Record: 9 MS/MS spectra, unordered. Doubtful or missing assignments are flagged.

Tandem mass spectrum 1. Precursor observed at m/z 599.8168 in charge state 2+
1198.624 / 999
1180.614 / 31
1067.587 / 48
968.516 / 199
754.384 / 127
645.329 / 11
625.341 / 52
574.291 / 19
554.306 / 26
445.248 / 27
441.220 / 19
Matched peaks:
| m/z | ion |
|---|---|
| 441.220 | y3 +HER |
| 554.306 | y4 +L |
| 625.341 | y5 +A |
| 754.384 | y6 +E |
| 968.516 | y7 +K[+86.0368] |
| 1067.587 | y8 +V |
| 445.248 | b3 +MVK[+86.0368] |
| 574.291 | b4 +E |
| 645.329 | b5 +A |
| 1198.624 | p |
Peptide call: MVK[+86.0368]EALHER
Posterior probability: 0.90
Protein's organism: Mus musculus

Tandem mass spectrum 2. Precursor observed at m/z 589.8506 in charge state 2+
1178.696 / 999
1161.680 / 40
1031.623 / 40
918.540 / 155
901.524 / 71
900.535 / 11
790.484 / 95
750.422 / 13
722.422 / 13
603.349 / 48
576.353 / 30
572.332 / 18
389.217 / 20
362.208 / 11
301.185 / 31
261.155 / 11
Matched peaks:
| m/z | ion |
|---|---|
| 301.185 | y3 +PGK |
| 576.353 | y5 +FK |
| 790.484 | y6 +K[+86.0368] |
| 918.540 | y7 +Q |
| 1031.623 | y8 +L |
| 261.155 | b2 +FL |
| 389.217 | b3 +Q |
| 603.349 | b4 +K[+86.0368] |
| 750.422 | b5 +F |
| 901.524 | y7-NH3 |
| 722.422 | a5 |
| 1178.696 | p |
Peptide call: FLQK[+86.0368]FKPGK
Posterior probability: 0.90
Protein's organism: Mus musculus

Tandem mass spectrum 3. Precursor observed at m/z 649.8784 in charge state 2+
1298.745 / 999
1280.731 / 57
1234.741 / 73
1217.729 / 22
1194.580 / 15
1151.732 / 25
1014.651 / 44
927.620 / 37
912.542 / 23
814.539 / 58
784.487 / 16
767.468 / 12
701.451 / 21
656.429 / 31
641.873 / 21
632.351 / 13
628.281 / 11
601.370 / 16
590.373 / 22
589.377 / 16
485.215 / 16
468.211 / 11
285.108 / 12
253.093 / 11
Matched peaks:
| m/z | ion |
|---|---|
| 701.451 | y5 |
| 814.539 | y6 +L |
| 927.620 | y7 +L |
| 1014.651 | y8 +S |
| 485.215 | b4 |
| 1298.745 | p |
Peptide call: M[+15.9949]HSLLIK[+86.0368]NLK
Posterior probability: 0.30
Runners-up: M[+15.9949]HSLLIKNLK[+86.0368], probability 0.10
Localization is not certain.

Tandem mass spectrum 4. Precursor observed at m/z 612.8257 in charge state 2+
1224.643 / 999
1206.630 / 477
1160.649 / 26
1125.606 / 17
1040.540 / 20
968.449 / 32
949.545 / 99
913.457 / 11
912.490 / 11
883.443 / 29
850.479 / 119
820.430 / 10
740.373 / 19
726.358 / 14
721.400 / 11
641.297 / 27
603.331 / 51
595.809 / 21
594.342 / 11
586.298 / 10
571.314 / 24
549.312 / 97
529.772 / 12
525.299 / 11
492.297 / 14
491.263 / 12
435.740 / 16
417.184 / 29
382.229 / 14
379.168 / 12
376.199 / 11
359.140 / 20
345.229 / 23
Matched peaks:
| m/z | ion |
|---|---|
| 345.229 | y3 +LGR |
| 492.297 | y4 +F |
| 549.312 | y5 +G |
| 382.229 | y6^2+ +K[+86.0368] |
| 850.479 | y7 +S |
| 949.545 | y8 +V |
| 1224.643 | p |
Peptide call: QM[+15.9949]VSK[+86.0368]GFLGR
Posterior probability: 0.90
Protein's organism: Mus musculus

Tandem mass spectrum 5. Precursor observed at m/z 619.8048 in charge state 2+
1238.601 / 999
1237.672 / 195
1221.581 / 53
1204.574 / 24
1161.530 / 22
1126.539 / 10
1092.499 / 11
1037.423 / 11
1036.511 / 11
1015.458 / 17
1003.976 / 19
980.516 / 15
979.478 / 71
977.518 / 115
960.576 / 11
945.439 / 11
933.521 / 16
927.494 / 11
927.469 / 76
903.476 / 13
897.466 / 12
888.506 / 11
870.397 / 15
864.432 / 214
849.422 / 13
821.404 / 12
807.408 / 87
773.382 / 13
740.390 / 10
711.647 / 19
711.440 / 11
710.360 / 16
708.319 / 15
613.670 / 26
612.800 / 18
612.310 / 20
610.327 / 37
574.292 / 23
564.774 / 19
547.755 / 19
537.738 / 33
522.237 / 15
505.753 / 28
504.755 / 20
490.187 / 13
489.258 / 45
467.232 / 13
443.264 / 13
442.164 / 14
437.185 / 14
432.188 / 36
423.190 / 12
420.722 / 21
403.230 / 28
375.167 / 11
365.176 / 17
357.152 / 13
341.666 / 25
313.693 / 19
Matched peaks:
| m/z | ion |
|---|---|
| 710.360 | y5 |
| 807.408 | y6 +P |
| 864.432 | y7 +G |
| 977.518 | y8 +L |
| 489.258 | y8^2+ |
| 375.167 | b3 +TC[+57.0215]L |
| 432.188 | b4 +G |
| 945.439 | b8 |
| 1092.499 | b9 +M[+15.9949] |
| 537.738 | b9-H2O^2+ |
Peptide call: TC[+57.0215]LGPK[+70.0419]SMM[+15.9949]K
Posterior probability: 0.35
Runners-up: TC[+57.0215]LGPK[+70.0419]SM[+15.9949]MK, probability 0.30; TC[+57.0215]LGPKSMM[+15.9949]K[+70.0419], probability 0.10
Localization is not certain.

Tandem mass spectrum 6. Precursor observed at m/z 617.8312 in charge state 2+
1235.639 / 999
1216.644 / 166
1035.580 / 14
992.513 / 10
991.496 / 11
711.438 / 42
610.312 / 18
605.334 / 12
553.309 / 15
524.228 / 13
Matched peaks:
| m/z | ion |
|---|---|
| 711.438 | y6 |
| 553.309 | y9^2+ +AWH |
| 524.228 | b4 |
| 991.496 | b8 |
Peptide call: EAWHGK[+72.0211]PLPK
Posterior probability: 0.35

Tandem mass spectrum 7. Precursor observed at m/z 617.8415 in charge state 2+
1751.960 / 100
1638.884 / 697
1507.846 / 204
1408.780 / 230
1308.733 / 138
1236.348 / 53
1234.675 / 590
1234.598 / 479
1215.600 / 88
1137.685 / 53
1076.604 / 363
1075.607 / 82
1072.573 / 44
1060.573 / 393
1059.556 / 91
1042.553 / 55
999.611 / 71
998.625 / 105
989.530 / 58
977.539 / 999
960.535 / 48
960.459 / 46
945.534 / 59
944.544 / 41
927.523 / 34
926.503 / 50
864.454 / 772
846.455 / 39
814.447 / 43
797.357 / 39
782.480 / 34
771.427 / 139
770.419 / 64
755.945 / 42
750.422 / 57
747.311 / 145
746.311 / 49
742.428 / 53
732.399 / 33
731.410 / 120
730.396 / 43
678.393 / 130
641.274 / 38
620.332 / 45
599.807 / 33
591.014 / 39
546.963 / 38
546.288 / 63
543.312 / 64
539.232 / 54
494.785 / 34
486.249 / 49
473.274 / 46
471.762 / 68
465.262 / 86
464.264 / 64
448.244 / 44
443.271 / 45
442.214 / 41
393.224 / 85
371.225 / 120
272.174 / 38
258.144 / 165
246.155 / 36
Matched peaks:
| m/z | ion |
|---|---|
| 246.155 | y2 +AR |
| 393.224 | y3 +F |
| 464.264 | y4 +A |
| 678.393 | y5 +K[+86.0368] |
| 864.454 | y7 +DA |
| 977.539 | y8 +I |
| 1076.604 | y9 +V |
| 258.144 | b3 +SAV |
| 371.225 | b4 +I |
| 486.249 | b5 +D |
| 771.427 | b7 +AK[+86.0368] |
| 989.530 | b9 +AF |
| 1060.573 | b10 +A |
| 732.399 | y6-NH3 |
| 846.455 | y7-H2O |
| 1042.553 | b10-H2O |
| 1234.675 | p |
Peptide call: SAVIDAK[+86.0368]AFAR
Posterior probability: 0.90
Protein's organism: Mus musculus
Termini: one end was not made by the enzyme

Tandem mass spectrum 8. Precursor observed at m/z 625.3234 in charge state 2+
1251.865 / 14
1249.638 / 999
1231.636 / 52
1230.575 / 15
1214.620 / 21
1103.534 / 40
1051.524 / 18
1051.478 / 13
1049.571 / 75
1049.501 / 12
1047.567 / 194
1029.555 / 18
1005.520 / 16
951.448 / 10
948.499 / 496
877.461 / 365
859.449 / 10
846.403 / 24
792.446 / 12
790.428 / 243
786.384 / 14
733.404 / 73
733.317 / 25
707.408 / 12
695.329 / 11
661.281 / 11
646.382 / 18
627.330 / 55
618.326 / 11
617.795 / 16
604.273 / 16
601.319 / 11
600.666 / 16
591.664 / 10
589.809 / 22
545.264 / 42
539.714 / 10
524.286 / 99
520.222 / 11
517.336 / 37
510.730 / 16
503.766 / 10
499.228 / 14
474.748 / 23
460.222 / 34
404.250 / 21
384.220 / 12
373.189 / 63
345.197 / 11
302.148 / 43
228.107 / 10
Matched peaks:
| m/z | ion |
|---|---|
| 404.250 | y3 +GK[+72.0211]K |
| 517.336 | y4 +L |
| 646.382 | y5 +E |
| 733.404 | y6 +S |
| 790.428 | y7 +G |
| 877.461 | y8 +S |
| 948.499 | y9 +A |
| 474.748 | y9^2+ |
| 1047.567 | y10 +V |
| 524.286 | y10^2+ |
| 589.809 | y11^2+ +M |
| 302.148 | b3 +AMV |
| 373.189 | b4 +A |
| 460.222 | b5 +S |
| 604.273 | b7 +GS |
| 733.317 | b8 +E |
| 846.403 | b9 +L |
| 1103.534 | b11 +GK[+72.0211] |
| 859.449 | y8-H2O |
| 1029.555 | y10-H2O |
| 499.228 | b6-H2O |
| 345.197 | a4 |
| 1249.638 | p |
Peptide call: AMVASGSELGK[+72.0211]K
Posterior probability: 0.85
Protein's organism: Mus musculus

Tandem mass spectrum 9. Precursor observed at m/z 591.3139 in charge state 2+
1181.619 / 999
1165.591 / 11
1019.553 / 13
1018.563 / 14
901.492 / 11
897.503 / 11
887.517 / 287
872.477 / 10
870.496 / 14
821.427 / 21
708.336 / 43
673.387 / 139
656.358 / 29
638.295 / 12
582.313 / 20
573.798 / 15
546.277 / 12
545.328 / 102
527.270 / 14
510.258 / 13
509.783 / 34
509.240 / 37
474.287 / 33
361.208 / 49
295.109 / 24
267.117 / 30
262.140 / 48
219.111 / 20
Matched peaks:
| m/z | ion |
|---|---|
| 262.140 | y2 +DK |
| 361.208 | y3 +V |
| 474.287 | y4 +I |
| 545.328 | y5 +A |
| 673.387 | y6 +Q |
| 887.517 | y7 +K[+86.0368] |
| 1018.563 | y8 +M |
| 509.783 | y8^2+ |
| 295.109 | b2 +YM |
| 509.240 | b3 +K[+86.0368] |
| 708.336 | b5 +QA |
| 821.427 | b6 +I |
| 656.358 | y6-NH3 |
| 870.496 | y7-NH3 |
| 267.117 | a2 |
| 582.313 | p-H2O^2+ |
| 1181.619 | p |
Peptide call: YMK[+86.0368]QAIVDK
Posterior probability: 0.90

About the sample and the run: The sample is from Mus musculus. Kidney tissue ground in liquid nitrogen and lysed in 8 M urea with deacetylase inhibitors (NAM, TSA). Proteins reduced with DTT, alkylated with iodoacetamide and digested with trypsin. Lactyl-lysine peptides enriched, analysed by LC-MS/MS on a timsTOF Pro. The protease used was trypsin. Data were collected on timsTOF Pro. The peak lists were processed by MaxQuant, which moves fragments of known charge to their 1+ m/z.